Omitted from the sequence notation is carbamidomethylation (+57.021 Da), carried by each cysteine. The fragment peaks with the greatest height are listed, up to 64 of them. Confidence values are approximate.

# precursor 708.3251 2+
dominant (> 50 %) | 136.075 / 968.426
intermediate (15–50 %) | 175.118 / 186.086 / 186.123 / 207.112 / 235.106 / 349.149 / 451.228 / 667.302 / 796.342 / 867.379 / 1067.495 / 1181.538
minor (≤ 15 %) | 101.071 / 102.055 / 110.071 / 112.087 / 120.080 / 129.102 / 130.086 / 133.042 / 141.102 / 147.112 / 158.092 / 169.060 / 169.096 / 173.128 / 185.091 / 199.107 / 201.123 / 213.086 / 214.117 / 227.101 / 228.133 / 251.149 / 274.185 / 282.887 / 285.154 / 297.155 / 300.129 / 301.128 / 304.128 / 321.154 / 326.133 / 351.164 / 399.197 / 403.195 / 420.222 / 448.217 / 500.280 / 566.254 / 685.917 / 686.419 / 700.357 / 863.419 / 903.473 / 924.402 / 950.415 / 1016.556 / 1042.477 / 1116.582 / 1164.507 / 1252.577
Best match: YANVTAETDFER
Probability correct: 0.99
PTMs: none; Elemental formula: C61H90N16O23; Mass error: -0.6 ppm; Backbone bonds with an ion: 10 of 11; Source protein: ATP-citrate synthase (ACLY, A0A671XM43); Precursor neutral mass: 1414.636 Da; Order taken from the database: F10-E11
Labelled peaks: 102.055 immonium E, 112.087 immonium R-NH3, 120.080 immonium F, 136.075 immonium Y, 158.092 y1-NH3, 173.128 internal VT-CO, 175.118 y1, 186.123 internal NV-CO, 201.123 internal VT, 207.112 a2, 214.117 internal NV, 235.106 b2, 285.154 internal ANV, 321.154 a3, 349.149 b3, 420.222 a4, 448.217 b4, 451.228 y3, 566.254 y4, 667.302 y5, 796.342 y6, 867.379 y7, 950.415 y8-H2O, 968.426 y8, 1067.495 y9, 1164.507 y10-NH3, 1181.538 y10, 1252.577 y11
Probably co-isolated: GQNVLLTENAEVK/2 at m/z 707.88, with 147.112 y1, 186.086 b2, 300.129 b3, 399.197 b4, 903.473 y8, 1016.556 y9

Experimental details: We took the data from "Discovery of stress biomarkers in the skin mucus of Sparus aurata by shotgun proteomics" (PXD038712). Origin (species): Sparus aurata. Conditions of this sample: material: skin mucus; treatment: hypoxia. Protease for the digest: trypsin. Source instrument: Q Exactive.